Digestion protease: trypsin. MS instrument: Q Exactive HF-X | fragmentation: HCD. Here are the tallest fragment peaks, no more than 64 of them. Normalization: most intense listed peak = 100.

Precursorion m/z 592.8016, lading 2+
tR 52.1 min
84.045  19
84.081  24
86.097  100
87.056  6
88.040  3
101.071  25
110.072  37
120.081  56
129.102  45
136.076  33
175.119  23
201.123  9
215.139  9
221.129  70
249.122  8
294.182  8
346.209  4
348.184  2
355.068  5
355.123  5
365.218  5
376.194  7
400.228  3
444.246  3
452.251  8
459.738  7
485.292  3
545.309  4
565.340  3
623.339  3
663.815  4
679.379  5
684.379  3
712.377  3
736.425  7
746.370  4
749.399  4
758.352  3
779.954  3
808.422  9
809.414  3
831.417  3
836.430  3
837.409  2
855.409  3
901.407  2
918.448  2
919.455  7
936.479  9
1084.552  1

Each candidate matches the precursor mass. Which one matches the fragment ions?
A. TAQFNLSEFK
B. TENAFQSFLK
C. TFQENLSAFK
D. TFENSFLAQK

C
b and y ions with a match: 2 for A, 0 for B, 8 for C and 3 for D.

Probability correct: 0.99
Peak annotations:
y2	294.182
y3	365.218
y4	452.251
y5	565.340
y6	679.379
y7	808.422
y8	936.479
b2	249.122
y1-H2O	129.102
y8-NH3	919.455
y8-H2O²⁺	459.738
a2	221.129
LS internal	201.123
E-H2O immonium	84.045
K-NH3 immonium	84.081
L/I immonium	86.097
N immonium	87.056
Q immonium	101.071
F immonium	120.081